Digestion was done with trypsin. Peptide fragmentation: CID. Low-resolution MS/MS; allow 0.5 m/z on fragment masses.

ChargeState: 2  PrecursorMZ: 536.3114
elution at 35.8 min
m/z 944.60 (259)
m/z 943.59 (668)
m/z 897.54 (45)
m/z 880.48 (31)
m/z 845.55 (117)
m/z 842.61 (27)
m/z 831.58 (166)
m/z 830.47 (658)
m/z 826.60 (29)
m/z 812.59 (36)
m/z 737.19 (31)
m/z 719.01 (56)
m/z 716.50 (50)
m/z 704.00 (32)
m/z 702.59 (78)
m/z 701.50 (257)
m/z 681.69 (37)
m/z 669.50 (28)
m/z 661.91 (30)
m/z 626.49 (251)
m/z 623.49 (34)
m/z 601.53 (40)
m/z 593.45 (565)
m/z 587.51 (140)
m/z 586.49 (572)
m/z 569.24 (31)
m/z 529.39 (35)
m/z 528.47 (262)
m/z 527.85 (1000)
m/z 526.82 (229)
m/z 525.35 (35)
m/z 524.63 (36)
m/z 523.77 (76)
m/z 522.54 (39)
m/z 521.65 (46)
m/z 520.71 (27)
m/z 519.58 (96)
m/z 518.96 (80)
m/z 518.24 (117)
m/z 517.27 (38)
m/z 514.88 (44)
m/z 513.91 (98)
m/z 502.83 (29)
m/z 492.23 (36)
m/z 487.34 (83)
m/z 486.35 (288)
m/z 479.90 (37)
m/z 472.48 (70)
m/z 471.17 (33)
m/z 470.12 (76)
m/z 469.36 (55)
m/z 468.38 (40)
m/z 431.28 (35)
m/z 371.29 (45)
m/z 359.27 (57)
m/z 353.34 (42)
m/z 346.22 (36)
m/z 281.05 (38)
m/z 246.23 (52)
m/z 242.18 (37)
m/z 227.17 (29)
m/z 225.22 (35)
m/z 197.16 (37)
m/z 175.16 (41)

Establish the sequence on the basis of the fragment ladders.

Precursor at m/z 536.3114 and 2+, hence neutral mass 1070.608 Da.

In the y series, reading runs from the C-terminus and begins at water plus a proton (19.018):
y1 175.16: +156.14 = R
y2 246.23: +71.07 = A
y3 359.27: +113.04 = L/I
y5 586.49: +227.22 = a gap (could be A + R, or K/Q + V, or L/I + N, in either order)
y6 701.50: +115.01 = D
y7 830.47: +128.97 = E
y8 943.59: +113.12 = L/I
The gap from the last y ion to the whole peptide (MH+) is 128.03, which corresponds to K/Q

b-ion series, N-terminus onward, starting at 1.007 (a proton):
b2 242.18: +241.17 = a gap (could be K/Q + L/I, in either order)
b3 371.29: +129.11 = E
b4 486.35: +115.06 = D
b(n) 826.60: +340.25 = a gap that this step does not resolve
b(n) 897.54: +70.94 = A
The gap from the last b ion to the whole peptide (MH+, less water) is 156.06, which corresponds to R

Combined: (K/Q)LED<227.22>LAR. These steps give only the mass of each gap. Read L as L or I.

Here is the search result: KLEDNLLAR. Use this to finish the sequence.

227.22 Da is NL, whose residues add up to 227.127.
Calculated mass 1070.608 Da; observed 1070.608 Da.

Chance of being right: 0.99
Annotation:
175.16,y1
225.22,b2-NH3
242.18,b2
246.23,y2
353.34,b3-H2O
359.27,y3
371.29,b3
468.38,b4-H2O
469.36,b4-NH3
486.35,b4
487.34,b4 isotope
586.49,y5
587.51,y5 isotope
701.50,y6
702.59,y6 isotope
812.59,y7-H2O
826.60,b7
830.47,y7
831.58,y7 isotope
880.48,b8-NH3
897.54,b8
943.59,y8
944.60,y8 isotope